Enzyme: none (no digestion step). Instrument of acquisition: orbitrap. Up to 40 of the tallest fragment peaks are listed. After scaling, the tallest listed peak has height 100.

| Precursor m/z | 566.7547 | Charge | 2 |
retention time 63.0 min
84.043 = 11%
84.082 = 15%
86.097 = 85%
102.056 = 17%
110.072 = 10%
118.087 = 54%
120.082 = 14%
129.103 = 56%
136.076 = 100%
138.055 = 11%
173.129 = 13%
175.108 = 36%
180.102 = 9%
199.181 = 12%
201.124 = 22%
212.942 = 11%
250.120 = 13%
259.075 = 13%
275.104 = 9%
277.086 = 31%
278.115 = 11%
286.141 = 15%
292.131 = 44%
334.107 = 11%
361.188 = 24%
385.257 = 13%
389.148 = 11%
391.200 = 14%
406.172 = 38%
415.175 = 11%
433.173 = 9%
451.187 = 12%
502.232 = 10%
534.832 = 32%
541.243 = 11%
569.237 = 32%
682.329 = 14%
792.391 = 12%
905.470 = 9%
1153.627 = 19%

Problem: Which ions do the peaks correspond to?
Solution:
ion	m/z
immonium E-H2O	84.043
immonium L/I	86.097
immonium E	102.056
y1	118.087
immonium Y	136.076
y2	175.108
internal-NY-CO	250.120
internal-M[+15.9949]E-H2O	259.075
b2-NH3	275.104
internal-M[+15.9949]E	277.086
internal-NY	278.115
y3-H2O	286.141
b2	292.131
internal-M[+15.9949]EG	334.107
b3-NH3	389.148
internal-NYI	391.200
b3	406.172
y4-H2O	433.173
y4	451.187
a4	541.243
b4	569.237

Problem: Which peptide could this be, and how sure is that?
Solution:
- YQNYIM[+15.9949]EGV (prob. 0.99)

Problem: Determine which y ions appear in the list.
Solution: y1, y2 and y4.

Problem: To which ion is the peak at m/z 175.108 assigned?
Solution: m/z 175.108: y2, the last 2 residues (GV), charge 1+.